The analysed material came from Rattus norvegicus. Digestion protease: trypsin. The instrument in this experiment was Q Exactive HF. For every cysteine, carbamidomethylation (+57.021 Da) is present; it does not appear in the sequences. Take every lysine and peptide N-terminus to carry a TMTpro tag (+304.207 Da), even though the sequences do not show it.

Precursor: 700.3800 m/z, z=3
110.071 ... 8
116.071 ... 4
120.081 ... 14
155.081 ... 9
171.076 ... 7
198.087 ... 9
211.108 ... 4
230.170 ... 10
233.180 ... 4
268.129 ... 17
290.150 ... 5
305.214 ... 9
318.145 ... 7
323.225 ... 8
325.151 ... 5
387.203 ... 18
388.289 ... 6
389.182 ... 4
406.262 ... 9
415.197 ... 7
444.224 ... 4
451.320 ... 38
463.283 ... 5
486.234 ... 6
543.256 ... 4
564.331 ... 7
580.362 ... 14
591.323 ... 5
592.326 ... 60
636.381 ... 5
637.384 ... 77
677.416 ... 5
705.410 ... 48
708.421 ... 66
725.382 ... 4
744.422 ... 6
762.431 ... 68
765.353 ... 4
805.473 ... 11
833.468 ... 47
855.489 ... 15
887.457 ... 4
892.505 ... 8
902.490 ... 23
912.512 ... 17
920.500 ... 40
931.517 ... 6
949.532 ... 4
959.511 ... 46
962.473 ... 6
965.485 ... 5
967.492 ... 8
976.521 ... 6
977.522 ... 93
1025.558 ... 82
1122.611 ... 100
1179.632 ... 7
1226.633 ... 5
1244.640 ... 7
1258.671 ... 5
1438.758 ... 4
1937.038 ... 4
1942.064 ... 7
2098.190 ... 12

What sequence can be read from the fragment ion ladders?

The neutral mass calculated from the precursor m/z 700.3800 and charge 3+ is 2098.118 Da.

y series (read from the C-terminus; start 19.018, water plus a proton):
y1 451.320: +432.302 = K(+304.21)
y2 580.362: +129.042 = E
y3 637.384: +57.022 = G
y4 708.421: +71.037 = A
y5 855.489: +147.068 = F
y6 912.512: +57.023 = G
y7 1025.558: +113.046 = P(+15.99)
y8 1122.611: +97.053 = P
y9 1179.632: +57.021 = G
Beyond the last y ion, up to the whole peptide (MH+): 919.49 = a stretch that the mass alone does not identify

b series, N-terminal end first, starting from the mass of a proton (1.007):
b1 406.262: +405.255 = T with the terminal +304.21
b2 463.283: +57.021 = G
b3 592.326: +129.043 = E
b4 705.410: +113.084 = L/I
b5 762.431: +57.021 = G
b6 833.468: +71.037 = A
b7 920.500: +87.032 = S
b8 977.522: +57.022 = G
b ion 1244.640: +267.118 = a stretch that the mass alone does not identify

The sequence assigned to this spectrum is TGEIGASGPP(ox)GFAGEK, and its computed mass is 2098.119 Da. The steps do not tell L from I, so the letters chosen there are not shown by the ladders.

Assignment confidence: 0.90
Identified fragments:
ion	m/z
y1	451.32
y2	580.36
y3	637.38
y4	708.42
y5	855.49
y6	912.51
y7	1025.56
y8	1122.61
y9	1179.63
b1	406.26
b2	463.28
b3	592.33
b4	705.41
b5	762.43
b6	833.47
b7	920.50
b8	977.52
b11	1244.64
b5-H2O	744.42
b7-H2O	902.49
b8-H2O	959.51
b11-H2O	1226.63
a3	564.33
a4	677.42
a6	805.47
a7	892.51
a8	949.53
int. GP	155.08
int. P(ox)G	171.08
int. PP(ox)	211.11
int. GPP(ox)	268.13
int. P(ox)GF	318.15
int. GPP(ox)G	325.15
int. P(ox)GFA	389.18
int. PP(ox)GF	415.20
int. PP(ox)GFA	486.23
int. PP(ox)GFAG	543.26
immonium F	120.08
whole tag	305.21